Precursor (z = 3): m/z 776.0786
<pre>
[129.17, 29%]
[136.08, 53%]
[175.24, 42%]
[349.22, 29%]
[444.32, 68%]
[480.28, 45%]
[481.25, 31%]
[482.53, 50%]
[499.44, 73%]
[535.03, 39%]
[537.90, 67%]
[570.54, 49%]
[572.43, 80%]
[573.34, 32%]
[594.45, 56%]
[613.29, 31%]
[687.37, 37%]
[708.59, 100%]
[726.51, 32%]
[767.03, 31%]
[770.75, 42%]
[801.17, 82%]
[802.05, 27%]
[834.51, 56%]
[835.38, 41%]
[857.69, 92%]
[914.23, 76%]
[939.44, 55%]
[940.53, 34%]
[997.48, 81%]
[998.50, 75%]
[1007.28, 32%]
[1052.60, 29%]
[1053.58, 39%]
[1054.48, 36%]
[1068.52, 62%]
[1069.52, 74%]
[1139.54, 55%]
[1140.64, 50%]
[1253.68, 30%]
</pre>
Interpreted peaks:
136.08	Y immonium
175.24	y1
444.32	y4
499.44	y8++
537.90	b9++
570.54	y10++
572.43	y5
573.34	y5 isotope
594.45	b10++
613.29	b5
687.37	y6
726.51	b6
801.17	y14++
834.51	y7
857.69	y15++
914.23	y16++
997.48	y8
1068.52	y9
1139.54	y10
1140.64	y10 isotope
Rank 1: ADQK[+57.0215]LLGYQLAAYFDKPTAR
Probability correct: 0.45
Runners-up: AD[+57.0215]QKLLGYQLAAYFDKPTAR (0.20); [+57.0215]-ADQKLLGYQLAAYFDKPTAR (0.15)
Observed mass: 2325.214 Da

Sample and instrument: Sample: Danio rerio. The sample: material: extracellular vesicles. Digestion protease: trypsin. Note that the data were acquired on LTQ Orbitrap with HCD fragmentation. MS2 resolution: low (0.5 m/z tolerance).